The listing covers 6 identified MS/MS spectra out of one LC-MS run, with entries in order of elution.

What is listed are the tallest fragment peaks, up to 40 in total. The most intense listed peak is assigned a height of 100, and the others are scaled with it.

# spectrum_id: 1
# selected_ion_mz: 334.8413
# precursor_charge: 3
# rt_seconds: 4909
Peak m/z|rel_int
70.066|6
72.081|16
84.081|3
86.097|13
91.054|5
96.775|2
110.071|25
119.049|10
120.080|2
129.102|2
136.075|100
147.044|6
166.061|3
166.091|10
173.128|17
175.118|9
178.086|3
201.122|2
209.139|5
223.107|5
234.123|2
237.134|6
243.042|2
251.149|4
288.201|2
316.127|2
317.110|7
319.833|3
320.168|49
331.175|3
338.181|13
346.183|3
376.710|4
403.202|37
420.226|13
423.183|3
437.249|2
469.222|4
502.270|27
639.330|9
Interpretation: YSIHVGGNR - firm
Monoisotopic mass: 1001.5043 Da; Order not shown by the fragments: G7-N8
Fragment matches: 175.118 (y(1)), 346.183 (y(3)), 403.202 (y(4)), 502.270 (y(5)), 639.330 (y(6)), 320.168 (y(6)++), 376.710 (y(7)++), 420.226 (y(8)++), 223.107 (a(2)), 173.128 (internal SI-CO), 201.122 (internal SI), 209.139 (internal HV-CO), 237.134 (internal HV), 251.149 (internal IH), 338.181 (internal SIH), 437.249 (internal SIHV), 72.081 (V immonium), 86.097 (L/I immonium), 110.071 (H immonium), 136.075 (Y immonium)

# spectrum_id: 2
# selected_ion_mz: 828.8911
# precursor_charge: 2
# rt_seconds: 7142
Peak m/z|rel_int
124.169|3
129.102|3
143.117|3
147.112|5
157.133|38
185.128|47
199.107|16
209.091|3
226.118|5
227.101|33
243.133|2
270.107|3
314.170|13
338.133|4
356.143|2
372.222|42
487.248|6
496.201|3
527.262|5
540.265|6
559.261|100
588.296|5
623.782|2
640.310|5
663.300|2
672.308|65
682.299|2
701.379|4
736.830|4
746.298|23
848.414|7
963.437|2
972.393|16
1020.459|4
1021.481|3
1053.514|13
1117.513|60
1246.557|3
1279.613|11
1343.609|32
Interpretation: ALEPEPGDM[Oxidation]LTDPQK - firm
Monoisotopic mass: 1655.7713 Da; Order not shown by the fragments: A1-L2, P13-Q14
Fragment matches: 147.112 (y(1)), 372.222 (y(3)), 487.248 (y(4)), 588.296 (y(5)), 701.379 (y(6)), 848.414 (y(7)), 963.437 (y(8)), 1020.459 (y(9)), 1117.513 (y(10)), 559.261 (y(10)++), 1246.557 (y(11)), 623.782 (y(11)++), 1343.609 (y(12)), 672.308 (y(12)++), 736.830 (y(13)++), 185.128 (b(2)), 314.170 (b(3)), 540.265 (b(5)), 129.102 (y(1)-H2O), 1053.514 (y(10)-CH4SO), 527.262 (y(10)-CH4SO++), 1279.613 (y(12)-CH4SO), 640.310 (y(12)-CH4SO++), 663.300 (y(12)-H2O++), 157.133 (a(2)), 199.107 (internal EP-CO), 209.091 (internal EP-H2O), 226.118 (internal PQ), 227.101 (internal EP), 243.133 (internal LE), 270.107 (internal PGD), 338.133 (internal EPE-H2O), 356.143 (internal EPE), 496.201 (internal PEPGD)

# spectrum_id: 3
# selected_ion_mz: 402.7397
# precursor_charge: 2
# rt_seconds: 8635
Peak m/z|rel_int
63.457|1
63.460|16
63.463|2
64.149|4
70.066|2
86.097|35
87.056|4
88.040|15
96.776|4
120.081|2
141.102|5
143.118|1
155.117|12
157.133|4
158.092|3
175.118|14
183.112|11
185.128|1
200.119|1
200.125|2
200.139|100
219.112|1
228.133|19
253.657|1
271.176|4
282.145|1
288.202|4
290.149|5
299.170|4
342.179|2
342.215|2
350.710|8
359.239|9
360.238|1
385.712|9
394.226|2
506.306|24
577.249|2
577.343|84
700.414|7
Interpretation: NIAFALR - firm
Monoisotopic mass: 803.4654 Da; Order not shown by the fragments: N1-I2
Fragment matches: 175.118 (y(1)), 288.202 (y(2)), 359.239 (y(3)), 506.306 (y(4)), 253.657 (y(4)++), 577.343 (y(5)), 228.133 (b(2)), 299.170 (b(3)), 158.092 (y(1)-NH3), 342.215 (y(3)-NH3), 282.145 (b(3)-NH3), 87.056 (a(1)), 200.139 (a(2)), 271.176 (a(3)), 394.226 (precursor-NH3++), 157.133 (internal IA-CO), 185.128 (internal IA), 219.112 (internal AF), 290.149 (internal AFA), 86.097 (L/I immonium), 120.081 (F immonium)

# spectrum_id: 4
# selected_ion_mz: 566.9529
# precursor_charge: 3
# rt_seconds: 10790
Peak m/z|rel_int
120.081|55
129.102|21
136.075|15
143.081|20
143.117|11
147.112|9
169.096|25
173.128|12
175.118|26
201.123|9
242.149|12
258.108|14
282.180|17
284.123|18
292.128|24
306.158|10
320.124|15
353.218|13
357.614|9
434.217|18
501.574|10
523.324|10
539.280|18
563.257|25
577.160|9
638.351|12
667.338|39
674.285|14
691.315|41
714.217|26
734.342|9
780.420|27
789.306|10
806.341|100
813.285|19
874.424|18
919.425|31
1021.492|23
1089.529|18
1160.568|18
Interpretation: AADPAIAGLIDQEQMR - firm
Monoisotopic mass: 1697.8407 Da; Order not shown by the fragments: P4-I6
Fragment matches: 175.118 (y(1)), 306.158 (y(2)), 434.217 (y(3)), 563.257 (y(4)), 691.315 (y(5)), 806.341 (y(6)), 919.425 (y(7)), 1089.529 (y(9)), 1160.568 (y(10)), 143.081 (b(2)), 258.108 (b(3)), 539.280 (b(6)), 667.338 (b(8)), 780.420 (b(9)), 674.285 (y(5)-NH3), 169.096 (internal PA), 242.149 (internal IAG), 282.180 (internal PAI), 284.123 (internal ADP), 353.218 (internal PAIA), 523.324 (internal PAIAGL)

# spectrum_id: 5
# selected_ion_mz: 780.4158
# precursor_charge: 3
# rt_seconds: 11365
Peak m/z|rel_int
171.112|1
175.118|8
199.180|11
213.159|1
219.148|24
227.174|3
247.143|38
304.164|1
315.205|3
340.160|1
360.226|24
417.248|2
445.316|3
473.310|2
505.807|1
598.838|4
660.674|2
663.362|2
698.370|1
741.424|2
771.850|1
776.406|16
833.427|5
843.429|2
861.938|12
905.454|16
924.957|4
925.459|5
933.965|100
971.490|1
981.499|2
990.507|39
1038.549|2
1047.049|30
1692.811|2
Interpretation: FVLIGSGNPEEGELRPQLLDR - firm
Monoisotopic mass: 2338.2281 Da; Order not shown by the fragments: F1-V2, P9-E10, G12-E13, L14-R15, P16-D20
Fragment matches: 175.118 (y(1)), 741.424 (y(6)), 505.807 (y(8)++), 598.838 (y(10)++), 663.362 (y(11)++), 776.406 (y(13)++), 833.427 (y(14)++), 861.938 (y(15)++), 905.454 (y(16)++), 933.965 (y(17)++), 990.507 (y(18)++), 660.674 (y(18)+++), 1047.049 (y(19)++), 698.370 (y(19)+++), 247.143 (b(2)), 360.226 (b(3)), 473.310 (b(4)), 924.957 (y(17)-H2O++), 925.459 (y(17)-NH3++), 981.499 (y(18)-H2O++), 219.148 (a(2)), 445.316 (a(4)), 171.112 (internal IG), 199.180 (internal LI-CO), 213.159 (internal VL), 227.174 (internal LI)

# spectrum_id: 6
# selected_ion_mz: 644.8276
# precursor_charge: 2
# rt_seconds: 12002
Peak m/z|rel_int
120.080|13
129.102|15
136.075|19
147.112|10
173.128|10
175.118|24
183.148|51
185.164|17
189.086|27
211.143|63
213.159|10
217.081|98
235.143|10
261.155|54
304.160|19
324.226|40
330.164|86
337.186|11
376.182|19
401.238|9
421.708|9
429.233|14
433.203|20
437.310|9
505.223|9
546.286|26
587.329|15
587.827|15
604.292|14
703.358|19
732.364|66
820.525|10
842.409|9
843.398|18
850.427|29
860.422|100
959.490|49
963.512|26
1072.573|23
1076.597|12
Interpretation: SELVQWLEER - firm
Monoisotopic mass: 1287.6459 Da; Order not shown by the fragments: S1-E2
Fragment matches: 175.118 (y(1)), 304.160 (y(2)), 433.203 (y(3)), 546.286 (y(4)), 732.364 (y(5)), 860.422 (y(6)), 959.490 (y(7)), 1072.573 (y(8)), 217.081 (b(2)), 330.164 (b(3)), 429.233 (b(4)), 842.409 (y(6)-H2O), 843.398 (y(6)-NH3), 421.708 (y(6)-H2O++), 189.086 (a(2)), 401.238 (a(4)), 185.164 (internal LV-CO), 213.159 (internal LV)

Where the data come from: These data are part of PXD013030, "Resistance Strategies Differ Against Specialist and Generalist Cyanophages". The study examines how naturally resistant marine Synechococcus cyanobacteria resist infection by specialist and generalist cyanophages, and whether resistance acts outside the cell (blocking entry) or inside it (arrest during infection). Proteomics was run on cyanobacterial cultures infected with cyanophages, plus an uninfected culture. enzyme=trypsin. How were the spectra acquired? On Q Exactive, using HCD.